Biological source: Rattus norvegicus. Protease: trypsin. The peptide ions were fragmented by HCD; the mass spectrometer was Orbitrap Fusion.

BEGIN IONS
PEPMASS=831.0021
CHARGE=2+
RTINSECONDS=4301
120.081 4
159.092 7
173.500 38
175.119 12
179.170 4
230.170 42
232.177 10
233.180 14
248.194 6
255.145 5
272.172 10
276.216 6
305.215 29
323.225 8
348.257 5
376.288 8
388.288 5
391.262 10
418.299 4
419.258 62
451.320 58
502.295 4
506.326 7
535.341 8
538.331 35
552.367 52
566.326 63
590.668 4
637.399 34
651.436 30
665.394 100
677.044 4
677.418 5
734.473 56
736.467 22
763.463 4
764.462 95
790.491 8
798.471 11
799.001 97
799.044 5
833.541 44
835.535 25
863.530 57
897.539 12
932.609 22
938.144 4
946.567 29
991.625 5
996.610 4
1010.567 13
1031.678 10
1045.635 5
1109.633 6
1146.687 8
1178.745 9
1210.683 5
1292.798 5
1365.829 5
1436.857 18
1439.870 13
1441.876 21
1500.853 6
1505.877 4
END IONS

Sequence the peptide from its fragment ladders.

Precursor (2+) at m/z 831.0021: neutral mass 1659.990 Da.

y ladder (C-terminus first), start = water + proton (19.018):
y1 451.320: +432.302 = K(+304.21)
y2 552.367: +101.047 = T
y3 651.436: +99.069 = V
y4 798.471: +147.035 = M(+15.99)
y5 897.539: +99.068 = V
y6 996.610: +99.071 = V
Step from the final y ion to the whole peptide (MH+): 664.39 = residues left unassigned

b-ion series, N-terminus onward, starting at 1.007 (a proton):
b1 419.258: +418.251 = N with the terminal +304.21
b2 566.326: +147.068 = F
b3 665.394: +99.068 = V
b4 764.462: +99.068 = V
b5 863.530: +99.068 = V
b6 1010.567: +147.037 = M(+15.99)
b7 1109.633: +99.066 = V
b8 1210.683: +101.050 = T
Taking water and the last b ion from MH+ leaves 432.30 = K(+304.21)

The assignment is [+304.2071]-NFVVVM[+15.9949]VTK[+304.2071], and calculation gives its mass as 1659.988 Da.

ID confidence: very strong
What each peak is:
m/z 451.320: y1
m/z 552.367: y2
m/z 651.436: y3
m/z 798.471: y4
m/z 897.539: y5
m/z 996.610: y6
m/z 419.258: b1
m/z 566.326: b2
m/z 665.394: b3
m/z 764.462: b4
m/z 863.530: b5
m/z 1010.567: b6
m/z 1109.633: b7
m/z 1210.683: b8
m/z 535.341: y2-17
m/z 734.473: y4-64
m/z 833.541: y5-64
m/z 932.609: y6-64
m/z 1031.678: y7-64
m/z 1178.745: y8-64
m/z 946.567: b6-64
m/z 1045.635: b7-64
m/z 1146.687: b8-64
m/z 391.262: a1
m/z 538.331: a2
m/z 637.399: a3
m/z 736.467: a4
m/z 835.535: a5
m/z 799.001: precursor-64^2+
m/z 120.081: F immonium
m/z 305.215: cleaved tag